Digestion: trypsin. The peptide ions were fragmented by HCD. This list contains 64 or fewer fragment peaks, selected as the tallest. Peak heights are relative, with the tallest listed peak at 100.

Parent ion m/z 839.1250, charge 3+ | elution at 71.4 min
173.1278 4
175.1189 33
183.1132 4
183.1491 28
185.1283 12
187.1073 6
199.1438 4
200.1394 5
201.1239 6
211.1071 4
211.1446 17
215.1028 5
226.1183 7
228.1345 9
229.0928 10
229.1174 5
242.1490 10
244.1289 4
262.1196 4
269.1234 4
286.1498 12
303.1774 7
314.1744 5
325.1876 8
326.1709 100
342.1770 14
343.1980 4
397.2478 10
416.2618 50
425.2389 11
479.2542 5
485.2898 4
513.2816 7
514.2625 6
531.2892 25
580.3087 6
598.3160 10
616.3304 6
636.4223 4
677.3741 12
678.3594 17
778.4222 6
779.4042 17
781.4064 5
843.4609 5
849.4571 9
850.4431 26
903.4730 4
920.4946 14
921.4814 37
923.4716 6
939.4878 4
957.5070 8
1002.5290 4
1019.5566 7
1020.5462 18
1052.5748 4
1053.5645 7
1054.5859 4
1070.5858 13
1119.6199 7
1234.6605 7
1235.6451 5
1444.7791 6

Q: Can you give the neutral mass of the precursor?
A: Subtract 1.00728 from the m/z and multiply the result by 3: 2514.353 Da.

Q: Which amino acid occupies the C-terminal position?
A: That is arginine (R).

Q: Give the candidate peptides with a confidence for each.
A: LAGTSSVINDLPLDVVAATFNLER (0.90)

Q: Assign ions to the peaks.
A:
175.1189 → y1
185.1283 → b2
226.1183 → int(AAT-H2O)
242.1490 → b3
244.1289 → int(AAT)
286.1498 → y2-H2O
325.1876 → b4-H2O
326.1709 → int(DLP)
343.1980 → b4
425.2389 → int(PLDV)
513.2816 → y4-H2O
514.2625 → y4-NH3
531.2892 → y4
598.3160 → b7-H2O
616.3304 → b7
678.3594 → y5
779.4042 → y6
843.4609 → b9
850.4431 → y7
903.4730 → y8-H2O
921.4814 → y8
1002.5290 → y9-H2O
1020.5462 → y9
1053.5645 → b11-H2O
1119.6199 → y10
1444.7791 → y13

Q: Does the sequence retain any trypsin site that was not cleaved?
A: None.